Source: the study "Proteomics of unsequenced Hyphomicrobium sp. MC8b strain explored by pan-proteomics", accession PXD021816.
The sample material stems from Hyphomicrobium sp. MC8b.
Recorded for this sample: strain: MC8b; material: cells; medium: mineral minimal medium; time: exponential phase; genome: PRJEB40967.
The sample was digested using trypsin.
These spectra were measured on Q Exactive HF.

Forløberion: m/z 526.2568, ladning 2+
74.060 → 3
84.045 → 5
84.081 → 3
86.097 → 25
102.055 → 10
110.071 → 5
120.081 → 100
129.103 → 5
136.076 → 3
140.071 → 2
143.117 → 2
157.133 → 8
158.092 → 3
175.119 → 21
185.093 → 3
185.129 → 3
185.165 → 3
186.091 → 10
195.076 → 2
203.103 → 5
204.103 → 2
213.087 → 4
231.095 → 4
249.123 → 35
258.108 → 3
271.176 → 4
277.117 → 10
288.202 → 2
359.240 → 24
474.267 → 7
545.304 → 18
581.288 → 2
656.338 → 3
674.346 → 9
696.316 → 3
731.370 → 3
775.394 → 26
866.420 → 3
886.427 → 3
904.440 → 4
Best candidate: FETEADAIR
Est. probability: 0.99
PTMs: none; Monoisotopic mass: 1050.4982 Da; Precursor mass error: +0.8 ppm; Share of listed intensity explained: 83%; Bonds covered: 8 of 8; Observed mass: 1050.499 Da; Order not shown by the fragments: none
Peaks accounted for:
74.060 → 3 (T immonium)
84.045 → 5 (E-H2O immonium)
84.081 → 3 (unknown)
86.097 → 25 (L/I immonium)
102.055 → 10 (E immonium)
110.071 → 5 (unknown)
120.081 → 100 (F immonium)
129.103 → 5 (unknown)
136.076 → 3 (unknown)
140.071 → 2 (unknown)
143.117 → 2 (unknown)
157.133 → 8 (int. AI-CO)
158.092 → 3 (y1-NH3)
175.119 → 21 (y1)
185.093 → 3 (unknown)
185.129 → 3 (int. AI)
185.165 → 3 (unknown)
186.091 → 10 (unknown)
195.076 → 2 (unknown)
203.103 → 5 (unknown)
204.103 → 2 (unknown)
213.087 → 4 (unknown)
231.095 → 4 (unknown)
249.123 → 35 (a2)
258.108 → 3 (int. ADA)
271.176 → 4 (y2-NH3)
277.117 → 10 (b2)
288.202 → 2 (y2)
359.240 → 24 (y3)
474.267 → 7 (y4)
545.304 → 18 (y5)
581.288 → 2 (unknown)
656.338 → 3 (y6-H2O)
674.346 → 9 (y6)
696.316 → 3 (unknown)
731.370 → 3 (unknown)
775.394 → 26 (y7)
866.420 → 3 (unknown)
886.427 → 3 (y8-H2O)
904.440 → 4 (y8)